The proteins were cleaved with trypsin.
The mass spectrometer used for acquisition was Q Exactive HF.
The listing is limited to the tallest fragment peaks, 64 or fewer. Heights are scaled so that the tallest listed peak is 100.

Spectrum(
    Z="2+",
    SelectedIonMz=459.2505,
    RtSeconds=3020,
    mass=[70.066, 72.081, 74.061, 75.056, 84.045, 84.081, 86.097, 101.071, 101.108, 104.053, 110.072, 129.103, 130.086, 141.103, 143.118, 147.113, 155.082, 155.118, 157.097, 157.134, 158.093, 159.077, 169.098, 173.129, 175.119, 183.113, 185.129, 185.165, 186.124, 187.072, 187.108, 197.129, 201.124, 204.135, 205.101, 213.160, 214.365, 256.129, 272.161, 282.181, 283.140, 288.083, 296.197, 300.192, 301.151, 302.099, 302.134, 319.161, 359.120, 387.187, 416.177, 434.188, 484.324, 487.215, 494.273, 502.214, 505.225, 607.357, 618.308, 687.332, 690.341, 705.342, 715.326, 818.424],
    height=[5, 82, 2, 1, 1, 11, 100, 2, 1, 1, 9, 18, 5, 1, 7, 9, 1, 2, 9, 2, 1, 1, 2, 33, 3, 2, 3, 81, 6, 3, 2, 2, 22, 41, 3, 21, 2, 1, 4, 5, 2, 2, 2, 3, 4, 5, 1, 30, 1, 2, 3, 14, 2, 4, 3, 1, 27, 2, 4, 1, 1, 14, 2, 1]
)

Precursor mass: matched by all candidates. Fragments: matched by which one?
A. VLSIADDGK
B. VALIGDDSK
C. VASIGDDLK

A = VLSIADDGK. Matched b and y ions per candidate: 10 for A, 2 for B and 2 for C.

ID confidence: confident
Peak identities:
72.081 Imm-V
84.081 Imm-K-17
86.097 Imm-L/I
101.108 Imm-K
129.103 y1-18
130.086 y1-17
147.113 y1
157.134 internal IA-28
159.077 internal AD-28
173.129 internal LS-28
183.113 internal LS-18
185.129 internal IA
185.165 a2
186.124 y2-18
187.072 internal AD
187.108 y2-17
201.124 internal LS
204.135 y2
213.160 b2
272.161 internal SIA
282.181 b3-18
288.083 internal DDG
300.192 b3
301.151 y3-18
302.099 internal ADD
302.134 y3-17
319.161 y3
359.120 internal ADDG
387.187 internal SIAD
416.177 y4-18
434.188 y4
487.215 y5-18
505.225 y5
618.308 y6
687.332 y7-18
705.342 y7
818.424 y8